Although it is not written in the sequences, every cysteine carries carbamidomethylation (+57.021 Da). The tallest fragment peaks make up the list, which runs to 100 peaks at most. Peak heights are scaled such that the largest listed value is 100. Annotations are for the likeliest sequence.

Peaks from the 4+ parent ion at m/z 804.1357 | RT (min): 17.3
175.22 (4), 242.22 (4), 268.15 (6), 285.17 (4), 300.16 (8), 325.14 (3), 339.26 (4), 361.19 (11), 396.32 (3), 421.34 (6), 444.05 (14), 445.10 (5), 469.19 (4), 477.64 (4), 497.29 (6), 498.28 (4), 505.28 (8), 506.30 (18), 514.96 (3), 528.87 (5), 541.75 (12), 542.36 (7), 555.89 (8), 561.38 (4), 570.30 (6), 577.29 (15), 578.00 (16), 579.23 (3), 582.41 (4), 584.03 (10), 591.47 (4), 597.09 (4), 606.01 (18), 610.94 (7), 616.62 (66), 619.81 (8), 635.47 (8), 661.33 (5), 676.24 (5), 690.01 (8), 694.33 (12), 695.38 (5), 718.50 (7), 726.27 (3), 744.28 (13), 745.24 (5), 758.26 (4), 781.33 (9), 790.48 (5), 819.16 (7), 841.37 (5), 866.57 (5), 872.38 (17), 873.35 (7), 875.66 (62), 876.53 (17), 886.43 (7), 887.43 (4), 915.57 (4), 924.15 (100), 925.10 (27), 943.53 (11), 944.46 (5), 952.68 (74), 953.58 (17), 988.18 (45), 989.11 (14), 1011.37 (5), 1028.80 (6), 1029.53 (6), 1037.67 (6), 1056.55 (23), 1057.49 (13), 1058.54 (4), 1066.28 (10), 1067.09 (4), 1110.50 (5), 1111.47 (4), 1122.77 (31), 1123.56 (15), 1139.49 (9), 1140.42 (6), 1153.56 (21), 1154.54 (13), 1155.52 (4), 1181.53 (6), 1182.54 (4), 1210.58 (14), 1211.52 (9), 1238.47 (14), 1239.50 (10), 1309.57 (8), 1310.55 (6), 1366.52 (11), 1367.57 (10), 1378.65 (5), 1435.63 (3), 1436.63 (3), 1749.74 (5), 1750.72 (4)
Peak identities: 541.75 is y8++, 1139.49 is y9 +G, 570.30 is y9++, 1238.47 is y10 +V, 619.81 is y10++, 676.24 is y11++ +L, 578.00 is b5, 988.18 is b17++, 1037.67 is b18++ +V, 1066.28 is b19++ +G, 1309.57 is y22-H2O++, 924.15 is a8, 606.01 is y4 or b10++, 1122.77 is y19-H2O++ or y19-NH3++, 1140.42 is y9 13C, 1239.50 is y10 13C
Best candidate: YGEVEEMNVCDNLGDHLVGN[+0.9840]VYVKFRR
Confidence: 0.85
Other candidates: something unlisted, 0.15
PTMs: deamidation on N20; Molecular formula: C139H213N39O45S2; Theoretical neutral mass: 3212.5019 Da; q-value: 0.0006; Protein match: Splicing factor U2AF 35 kDa subunit (U2AF1, Q01081); Residues: 93-119; Protein's organism: Homo sapiens; Neutral mass: 3212.514 Da; Order not shown by the fragments: Y1-E5, E6-H16, N20-R27

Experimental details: The sample analysed here came from Homo sapiens. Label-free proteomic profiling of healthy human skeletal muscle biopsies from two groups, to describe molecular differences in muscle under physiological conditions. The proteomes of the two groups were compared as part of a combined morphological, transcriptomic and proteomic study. Conditions of this sample: material: skeletal muscle biopsy; clinical group: healthy (no neuromuscular disorder); extract: whole tissue protein lysate, tryptic digest. Peptides were generated by digestion with trypsin. Run on Orbitrap Fusion Lumos, fragmented with HCD. Low-resolution MS/MS; allow 0.5 m/z on fragment masses.